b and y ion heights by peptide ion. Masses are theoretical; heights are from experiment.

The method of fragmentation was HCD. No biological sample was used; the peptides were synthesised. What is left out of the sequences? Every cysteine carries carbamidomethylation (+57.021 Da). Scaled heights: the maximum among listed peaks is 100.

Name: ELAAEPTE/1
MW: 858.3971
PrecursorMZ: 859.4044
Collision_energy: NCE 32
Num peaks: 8
148.06 2 y1
243.13 12 b2
249.11 30 y2
314.17 22 b3
346.16 100 y3
385.21 12 b4
475.20 4 y4
514.25 7 b5

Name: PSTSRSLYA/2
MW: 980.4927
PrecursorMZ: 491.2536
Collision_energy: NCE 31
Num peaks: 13
185.09 9 b2
253.12 13 y2
308.66 6 b6^2
365.20 10 b7^2
446.73 4 b8^2
529.27 2 b5
609.34 3 y5
616.30 6 b6
696.37 12 y6
729.39 29 b7
797.42 42 y7
884.45 100 y8
892.45 5 b8

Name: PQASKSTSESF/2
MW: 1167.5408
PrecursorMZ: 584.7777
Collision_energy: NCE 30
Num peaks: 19
166.09 52 y1
226.12 96 b2
253.12 69 y2
297.16 30 b3
384.19 10 b4
458.72 20 b9^2
469.19 5 y4
502.24 39 b10^2
512.28 9 b5
536.25 6 y10^2
570.24 4 y5
657.27 6 y6
785.37 5 y7
787.39 12 b8
872.40 25 y8
916.44 23 b9
943.44 100 y9
1003.47 12 b10
1071.50 24 y10

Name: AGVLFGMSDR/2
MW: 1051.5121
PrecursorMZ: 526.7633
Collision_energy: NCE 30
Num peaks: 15
129.07 2 b2
175.12 8 y1
228.13 51 b3
290.15 2 y2
341.22 9 b4
356.66 3 y6^2
377.18 6 y3
413.20 3 y7^2
488.29 2 b5
508.22 8 y4
565.24 84 y5
712.31 100 y6
825.39 40 y7
924.46 2 y8
981.48 1 y9

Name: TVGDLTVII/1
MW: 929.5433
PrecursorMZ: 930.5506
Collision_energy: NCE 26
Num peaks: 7
201.12 20 b2
245.19 11 y2
373.17 27 b4
486.26 71 b5
587.30 53 b6
686.37 100 b7
799.46 53 b8

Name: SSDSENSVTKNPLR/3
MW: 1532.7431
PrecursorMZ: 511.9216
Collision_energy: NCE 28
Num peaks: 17
175.07 20 b2
175.12 3 y1
290.10 3 b3
364.72 1 y6^2
385.26 6 y3
457.77 2 y8^2
499.30 6 y4
514.80 10 y9^2
579.32 10 y10^2
622.83 40 y11^2
627.39 3 y5
680.35 100 y12^2
723.86 24 y13^2
728.44 10 y6
827.51 3 y7
914.54 2 y8
1028.58 2 y9

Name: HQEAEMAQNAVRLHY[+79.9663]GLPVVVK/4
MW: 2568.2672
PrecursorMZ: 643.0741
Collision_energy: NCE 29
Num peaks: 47
147.11 26 y1
246.18 20 y2
266.12 20 b2
271.19 4 y5^2
298.13 6 b5^2
345.25 13 y3
363.65 9 b6^2
395.17 6 b3
399.17 17 b7^2
466.20 12 b4
487.28 2 y12^3
520.22 7 b9^2
539.26 6 b14^3
541.37 25 y5
546.29 9 y9^2
548.97 8 y14^3
555.74 6 b10^2
591.66 3 y15^3
595.25 100 b5
615.34 12 y16^3
620.27 11 b15^3
659.02 8 y17^3
676.98 31 b17^3
680.88 7 y11^2
683.32 7 b12^2
709.33 6 b18^3
711.48 11 y7
725.71 3 y19^3
726.29 72 b6
730.41 37 y12^2
739.86 13 b13^2
742.35 29 b19^3
765.93 36 y13^2
768.72 9 y20^3
775.37 6 b20^3
797.32 44 b7
808.39 9 b14^2
811.41 7 y21^3
822.95 98 y14^2
886.98 16 y15^2
922.50 20 y16^2
925.38 12 b8
954.51 9 y8
958.42 4 b16^2
988.02 6 y17^2
1014.96 22 b17^2
1088.06 4 y19^2

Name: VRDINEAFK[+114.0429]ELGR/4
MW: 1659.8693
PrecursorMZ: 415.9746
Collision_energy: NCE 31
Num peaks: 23
173.12 1 y3^2
175.12 17 y1
186.11 3 b3^2
232.14 60 y2
256.18 5 b2
299.67 8 b5^2
345.22 62 y3
355.19 4 y8^3
358.71 21 y5^2
364.19 8 b6^2
371.20 52 b3
432.24 54 y6^2
467.76 7 y7^2
474.27 100 y4
484.29 38 b4
532.28 2 y8^2
598.33 49 b5
716.40 32 y5
727.37 32 b6
798.41 7 b7
863.47 9 y6
934.51 4 y7
945.48 6 b8

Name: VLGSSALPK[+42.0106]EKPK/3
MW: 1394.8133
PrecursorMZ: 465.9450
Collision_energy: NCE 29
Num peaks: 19
147.11 2 y1
213.16 16 b2
244.17 8 y2
270.18 1 b3
372.26 4 y3
384.73 26 y6^2
441.28 7 y7^2
476.79 2 y8^2
501.30 4 y4
515.28 3 b6
520.31 8 y9^2
563.83 6 y10^2
592.34 57 y11^2
648.88 23 y12^2
671.41 4 y5
768.46 100 y6
881.55 13 y7
952.58 4 y8
1039.61 3 y9